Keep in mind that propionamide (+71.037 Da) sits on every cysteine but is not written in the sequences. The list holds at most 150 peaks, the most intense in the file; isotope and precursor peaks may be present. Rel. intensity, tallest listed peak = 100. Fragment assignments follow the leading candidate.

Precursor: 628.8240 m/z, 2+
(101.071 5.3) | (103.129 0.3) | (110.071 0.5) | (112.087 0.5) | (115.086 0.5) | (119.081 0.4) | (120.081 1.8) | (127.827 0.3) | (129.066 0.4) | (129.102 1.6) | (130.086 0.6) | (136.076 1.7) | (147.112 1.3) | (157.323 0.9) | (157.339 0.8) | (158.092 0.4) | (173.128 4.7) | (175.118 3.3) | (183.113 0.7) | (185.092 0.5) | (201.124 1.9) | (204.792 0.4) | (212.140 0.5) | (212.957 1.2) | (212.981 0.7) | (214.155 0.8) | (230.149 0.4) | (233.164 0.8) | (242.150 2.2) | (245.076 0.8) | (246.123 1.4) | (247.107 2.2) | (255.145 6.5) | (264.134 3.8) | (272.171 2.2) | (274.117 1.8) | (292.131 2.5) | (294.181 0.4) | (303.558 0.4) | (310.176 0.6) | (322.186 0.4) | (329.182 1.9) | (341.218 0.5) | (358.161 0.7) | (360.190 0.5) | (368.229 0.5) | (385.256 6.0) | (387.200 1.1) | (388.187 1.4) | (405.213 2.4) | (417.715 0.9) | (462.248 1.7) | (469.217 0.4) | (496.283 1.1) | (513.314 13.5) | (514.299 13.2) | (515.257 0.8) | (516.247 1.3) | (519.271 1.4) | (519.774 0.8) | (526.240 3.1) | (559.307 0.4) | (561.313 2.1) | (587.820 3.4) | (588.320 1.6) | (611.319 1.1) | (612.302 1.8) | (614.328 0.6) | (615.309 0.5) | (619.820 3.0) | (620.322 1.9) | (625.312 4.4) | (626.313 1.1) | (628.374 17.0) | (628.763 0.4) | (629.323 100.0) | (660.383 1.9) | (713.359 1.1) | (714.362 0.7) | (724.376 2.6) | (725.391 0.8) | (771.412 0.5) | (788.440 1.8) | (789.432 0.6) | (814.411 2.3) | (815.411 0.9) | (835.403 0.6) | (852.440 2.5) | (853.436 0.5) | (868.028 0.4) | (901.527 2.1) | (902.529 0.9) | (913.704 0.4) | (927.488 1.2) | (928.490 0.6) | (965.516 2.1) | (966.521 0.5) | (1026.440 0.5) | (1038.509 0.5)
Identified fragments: {"175.118": "y1", "322.186": "y2", "469.217": "y3", "526.240": "y4", "625.312": "y5", "724.376": "y6", "852.440": "y7", "965.516": "y8", "292.131": "b2", "405.213": "b3", "788.440": "b7", "158.092": "y1-NH3", "462.248": "y4-CH4SO", "561.313": "y5-CH4SO", "660.383": "y6-CH4SO", "835.403": "y7-NH3", "901.527": "y8-CH4SO", "274.117": "b2-H2O", "387.200": "b3-H2O", "388.187": "b3-NH3", "515.257": "b4-H2O", "516.247": "b4-NH3", "614.328": "b5-H2O", "615.309": "b5-NH3", "771.412": "b7-NH3", "101.071": "a1", "264.134": "a2", "619.820": "parent-H2O++", "341.218": "internal LQV", "112.087": "imm(R-NH3)", "120.081": "imm(F)", "136.076": "imm(Y)", "620.322": "parent-H2O++ iso1", "626.313": "y5 iso1", "853.436": "y7 iso1", "902.529": "y8-CH4SO iso1", "966.521": "y8 iso1"}
Putative peptide: QYLQVVGM[+15.9949]FR, probability 0.99
Formula: C57H89N15O15S
Precursor error: -3.9 ppm
Bonds covered: 8 of 9
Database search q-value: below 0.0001
Source protein: Cytoplasmic aconitate hydratase (ACO1, A0AAA9T160)
Position in protein: 345-354
Organism: Bos taurus
Measured neutral mass: 1255.633 Da
Order taken from the database: Q1-Y2
Another precursor seems to contribute: SLQLTGFQAYK (2+, m/z 628.34): y1 147.112, b2 201.124, y2 310.176, b3 329.182, y6 713.359, y7 814.411, y8 927.488

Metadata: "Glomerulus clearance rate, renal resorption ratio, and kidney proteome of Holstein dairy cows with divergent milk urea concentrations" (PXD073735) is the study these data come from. Source organism: Bos taurus. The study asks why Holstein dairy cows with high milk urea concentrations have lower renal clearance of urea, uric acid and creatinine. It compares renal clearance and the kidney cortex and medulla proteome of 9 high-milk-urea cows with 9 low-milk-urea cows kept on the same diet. Conditions of this sample: strain: German Holstein; material: kidney cortex and medulla; medium: total mixed ration, 15% crude protein. Peptides were produced with trypsin as the protease. The instrument used was Q Exactive HF.